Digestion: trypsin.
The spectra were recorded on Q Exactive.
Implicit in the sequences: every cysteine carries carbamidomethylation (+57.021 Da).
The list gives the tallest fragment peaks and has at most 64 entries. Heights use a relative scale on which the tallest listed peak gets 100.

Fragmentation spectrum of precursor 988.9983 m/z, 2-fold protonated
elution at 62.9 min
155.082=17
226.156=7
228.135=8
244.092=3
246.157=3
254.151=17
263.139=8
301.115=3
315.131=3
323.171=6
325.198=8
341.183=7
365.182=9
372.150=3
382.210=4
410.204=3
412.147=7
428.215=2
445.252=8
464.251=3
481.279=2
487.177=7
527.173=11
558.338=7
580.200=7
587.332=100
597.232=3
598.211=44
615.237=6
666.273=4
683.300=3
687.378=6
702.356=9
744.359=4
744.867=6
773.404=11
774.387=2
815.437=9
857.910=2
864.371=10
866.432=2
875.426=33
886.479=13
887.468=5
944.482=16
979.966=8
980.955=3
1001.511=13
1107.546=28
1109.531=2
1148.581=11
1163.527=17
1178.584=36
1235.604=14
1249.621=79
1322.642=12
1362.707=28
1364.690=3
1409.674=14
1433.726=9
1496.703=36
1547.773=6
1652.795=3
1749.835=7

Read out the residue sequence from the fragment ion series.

For the precursor at m/z 988.9983 in charge state 2+, the neutral mass is 1975.982 Da.

y series (read from the C-terminus; start 19.018, water plus a proton):
y2 263.139: +244.121 = possibly F + P, or L/I + M
y(n) 587.332: +324.193 = a stretch that the mass alone does not identify
y(n) 702.356: +115.024 = D
y(n) 773.404: +71.048 = A
y(n) 886.479: +113.075 = L/I
y(n) 1001.511: +115.032 = D
y(n) 1148.581: +147.070 = F
y(n) 1235.604: +87.023 = S
y(n) 1322.642: +87.038 = S
y(n) 1409.674: +87.032 = S
y(n) 1496.703: +87.029 = S
y(n) 1652.795: +156.092 = possibly R, or G + V
y(n) 1749.835: +97.040 = P
Subtract the last y ion from the whole peptide (MH+): 227.15 = possibly A + R, or K + V

Take a proton (1.007) as the start and read the b series from the N-terminus:
b2 228.135: +227.128 = possibly A + R, or L/I + N, or Q + V
b4 382.210: +154.075 = possibly G + P
b5 481.279: +99.069 = V

Across the two ladders, b 382.210 to the complement of y 1652.795: 57.01 = G

Reading, N- to C-terminus: [gap 227.128]PGVSSSSFDLAD[gap 324.193][gap 244.121] (unresolved stretches are given as masses). Read L as L or I.

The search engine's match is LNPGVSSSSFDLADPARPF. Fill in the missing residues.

LN weighs 227.127, for the gap of 227.128.
PAR weighs 324.191, for the gap of 324.193.
PF weighs 244.121, for the gap of 244.121.
Total: 1975.964 Da calculated, 1975.982 Da from the precursor.

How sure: 90%
Peaks accounted for:
PG internal: 155.082
b2: 228.135
PGV internal: 254.151
y2: 263.139
PAR internal: 325.198
PGVS internal: 341.183
b4-NH3: 365.182
b4: 382.210
PGVSS internal: 428.215
b5-NH3: 464.251
b5: 481.279
y5: 587.332
y6: 702.356
y7: 773.404
y17-H2O^2: 866.432
y17^2: 875.426
y8: 886.479
y9: 1001.511
y10: 1148.581
y11: 1235.604
y12: 1322.642
y13: 1409.674
y14: 1496.703
y16: 1652.795
y17: 1749.835